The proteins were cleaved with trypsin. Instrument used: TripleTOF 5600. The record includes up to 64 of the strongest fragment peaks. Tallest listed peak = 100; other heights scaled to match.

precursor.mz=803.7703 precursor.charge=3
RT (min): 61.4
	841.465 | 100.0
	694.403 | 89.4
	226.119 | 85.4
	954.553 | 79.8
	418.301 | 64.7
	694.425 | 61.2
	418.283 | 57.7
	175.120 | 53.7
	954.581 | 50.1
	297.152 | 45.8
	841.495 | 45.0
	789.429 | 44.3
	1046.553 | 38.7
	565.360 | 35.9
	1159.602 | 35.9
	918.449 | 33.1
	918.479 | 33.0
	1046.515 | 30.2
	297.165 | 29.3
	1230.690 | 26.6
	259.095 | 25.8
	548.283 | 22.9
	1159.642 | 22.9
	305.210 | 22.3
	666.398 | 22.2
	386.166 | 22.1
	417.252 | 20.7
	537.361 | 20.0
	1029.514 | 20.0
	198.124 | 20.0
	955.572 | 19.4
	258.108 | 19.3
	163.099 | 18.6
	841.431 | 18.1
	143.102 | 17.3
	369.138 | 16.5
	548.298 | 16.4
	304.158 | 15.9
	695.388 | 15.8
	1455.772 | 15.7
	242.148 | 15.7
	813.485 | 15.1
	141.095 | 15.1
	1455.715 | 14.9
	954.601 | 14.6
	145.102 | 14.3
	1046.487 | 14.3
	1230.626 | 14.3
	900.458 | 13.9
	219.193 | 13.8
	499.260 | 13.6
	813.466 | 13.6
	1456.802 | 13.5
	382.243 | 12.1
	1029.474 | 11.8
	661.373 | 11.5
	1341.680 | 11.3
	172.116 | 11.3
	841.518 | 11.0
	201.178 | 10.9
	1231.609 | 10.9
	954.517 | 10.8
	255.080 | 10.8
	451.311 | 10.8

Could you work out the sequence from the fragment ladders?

Neutral precursor mass: 2408.289 Da, from m/z 803.7703 at charge 3+.

Take water plus a proton (19.018) as the start and read the y series from the C-terminus:
y1 175.120: +156.102 = R
y2 304.158: +129.038 = E
y3 417.252: +113.094 = L/I
y4 548.283: +131.031 = M
y5 661.373: +113.090 = L/I
y6 789.429: +128.056 = Q
y7 918.479: +129.050 = E
y9 1159.602: +241.123 = a gap that may be L/I + Q (this step gives no order)
From: last y ion; to: whole peptide (MH+); difference: 1249.69 = an open gap

Series: b; read from: N-terminus; start: a proton (1.007):
b1 418.301: +417.294 = L/I with the terminal +304.21
b2 565.360: +147.059 = F
b3 694.403: +129.043 = E
b4 841.465: +147.062 = F
b5 954.553: +113.088 = L/I

b 954.553 plus y 1159.602 differs from the neutral mass plus two protons by 296.15 = an open gap

So far the sequence reads (+304.21)-LFEFL[gap 296.15][gap 241.123]EQLMLER, with masses in place of the unread parts. Leu and Ile weigh the same, so both are written L.

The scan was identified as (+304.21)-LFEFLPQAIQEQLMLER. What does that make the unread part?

- PQA: calculated 296.148, observed 296.15
- IQ: calculated 241.143, observed 241.123
The whole peptide comes to 2408.308 Da, against 2408.289 measured.

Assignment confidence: 99%
What each peak is:
175.120 y1
304.158 y2
417.252 y3
548.283 y4
661.373 y5
789.429 y6
918.479 y7
1046.515 y8
1159.602 y9
1455.772 y12
418.301 b1
565.360 b2
694.403 b3
841.465 b4
954.553 b5
900.458 y7-H2O
1029.514 y8-NH3
1341.680 y11-NH3
537.361 a2
198.124 PQ-CO internal
226.119 PQ internal
242.148 IQ internal
258.108 QE internal
297.152 PQA internal
386.166 QEQ internal
305.210 cleaved tag